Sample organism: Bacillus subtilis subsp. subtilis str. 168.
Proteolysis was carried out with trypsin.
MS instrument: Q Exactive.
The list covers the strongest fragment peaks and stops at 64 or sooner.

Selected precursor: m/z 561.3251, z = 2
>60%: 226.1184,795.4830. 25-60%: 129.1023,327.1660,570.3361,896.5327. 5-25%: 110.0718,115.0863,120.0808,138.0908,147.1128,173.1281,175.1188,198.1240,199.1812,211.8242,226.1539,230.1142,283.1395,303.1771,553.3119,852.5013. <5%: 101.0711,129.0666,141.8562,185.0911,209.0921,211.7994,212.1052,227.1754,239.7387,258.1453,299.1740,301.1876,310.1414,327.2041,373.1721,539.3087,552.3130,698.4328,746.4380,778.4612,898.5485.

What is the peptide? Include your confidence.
{"PQTPKPGLQR": "99%"}

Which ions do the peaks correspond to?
{"imm Q": 101.0711, "y1+": 175.1188, "a2+": 198.1240, "b2-NH3+": 209.0921, "b2+": 226.1184, "int. PK": 226.1539, "int. QT": 230.1142, "a3+": 299.1740, "y2+": 303.1771, "b3-NH3+": 310.1414, "b3+": 327.1660, "int. TPK": 327.2041, "b5+": 552.3130, "y5-NH3+": 553.3119, "y5+": 570.3361, "y6+": 698.4328, "y7-NH3+": 778.4612, "y7+": 795.4830, "y8+": 896.5327}